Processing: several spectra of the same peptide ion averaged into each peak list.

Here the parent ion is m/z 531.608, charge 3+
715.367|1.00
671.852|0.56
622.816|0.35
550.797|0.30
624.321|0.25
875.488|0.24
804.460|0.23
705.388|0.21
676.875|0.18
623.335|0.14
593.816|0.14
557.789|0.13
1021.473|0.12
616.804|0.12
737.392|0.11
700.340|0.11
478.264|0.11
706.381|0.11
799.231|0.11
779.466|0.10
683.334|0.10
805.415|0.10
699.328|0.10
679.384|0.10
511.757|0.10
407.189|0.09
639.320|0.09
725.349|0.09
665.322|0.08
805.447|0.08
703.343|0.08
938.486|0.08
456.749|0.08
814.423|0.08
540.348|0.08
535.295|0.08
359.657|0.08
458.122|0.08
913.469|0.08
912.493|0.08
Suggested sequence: YSVGSSHAVVQSIMK
Match confidence: confident, 99%
Modified residues: none; Elemental formula: C69H113N19O22S; Calculated monoisotopic mass: 1591.8028 Da; Intensity explained: 44%
Assignments: 359.657 = b7++; 407.189 = b4; 478.264 = y4; 593.816 = y11++; 671.852 = y13++; 705.388 = y6; 706.381 = y6 isotope; 715.367 = y14++; 804.460 = y7; 875.488 = y8

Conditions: Material from Zea mays was analysed. Fragmentation was done with CID.